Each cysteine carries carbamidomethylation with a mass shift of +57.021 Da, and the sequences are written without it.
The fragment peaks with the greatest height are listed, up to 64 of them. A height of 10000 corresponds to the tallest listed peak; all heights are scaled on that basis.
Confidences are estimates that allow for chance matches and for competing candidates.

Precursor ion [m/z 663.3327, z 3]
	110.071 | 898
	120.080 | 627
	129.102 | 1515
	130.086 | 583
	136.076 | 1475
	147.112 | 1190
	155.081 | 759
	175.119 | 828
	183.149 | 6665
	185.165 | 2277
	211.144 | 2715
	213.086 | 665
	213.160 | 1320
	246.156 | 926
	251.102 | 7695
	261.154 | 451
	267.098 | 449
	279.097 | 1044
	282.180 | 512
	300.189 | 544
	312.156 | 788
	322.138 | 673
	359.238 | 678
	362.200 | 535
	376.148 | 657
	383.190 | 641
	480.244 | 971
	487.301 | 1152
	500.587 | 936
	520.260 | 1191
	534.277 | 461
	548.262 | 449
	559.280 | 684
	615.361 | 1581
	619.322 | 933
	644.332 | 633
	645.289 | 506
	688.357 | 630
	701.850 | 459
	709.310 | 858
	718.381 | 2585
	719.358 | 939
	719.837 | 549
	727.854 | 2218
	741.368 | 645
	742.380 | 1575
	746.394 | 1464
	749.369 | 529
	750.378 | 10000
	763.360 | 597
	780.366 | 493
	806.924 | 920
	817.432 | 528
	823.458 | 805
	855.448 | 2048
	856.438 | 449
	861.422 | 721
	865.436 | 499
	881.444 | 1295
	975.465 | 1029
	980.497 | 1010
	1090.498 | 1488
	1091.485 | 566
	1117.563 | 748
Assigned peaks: imm Y = 136.08, y1 = 175.12, a2 = 185.17, b2 = 213.16, y2 = 246.16, b3-18 = 282.18, b3 = 300.19, internal-SYA = 322.14, y3 = 359.24, internal-GPLD = 383.19, internal-PGPLD = 480.24, y4 = 487.30, y5 = 615.36, b7 = 688.36, y13^2+ = 727.85, y6 = 746.39, y14^2+ = 763.36, y7 = 861.42, y8 = 975.47, y9 = 1090.50
Shortlist:
* VLSYAPGPLDNDMQQLAR	90%
Mods: none | Calculated monoisotopic mass: 1986.9833 Da | Precursor error: -3.5 ppm | Share of listed intensity explained: 26% | Backbone bonds with an ion: 14 of 17 | Residues whose order the peaks leave open: V1-L2, P6-G7, P8-L9

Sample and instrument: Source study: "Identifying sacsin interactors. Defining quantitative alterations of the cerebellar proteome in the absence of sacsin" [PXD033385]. Organisms in this study: Homo sapiens and Mus musculus. Recorded for this sample: strain: C57BL/6; material: cerebellum; genotype: wild type; extract: whole tissue lysate (8 M urea); method: Orbitrap Exploris 480. The protease used was trypsin. Fragmentation type: HCD.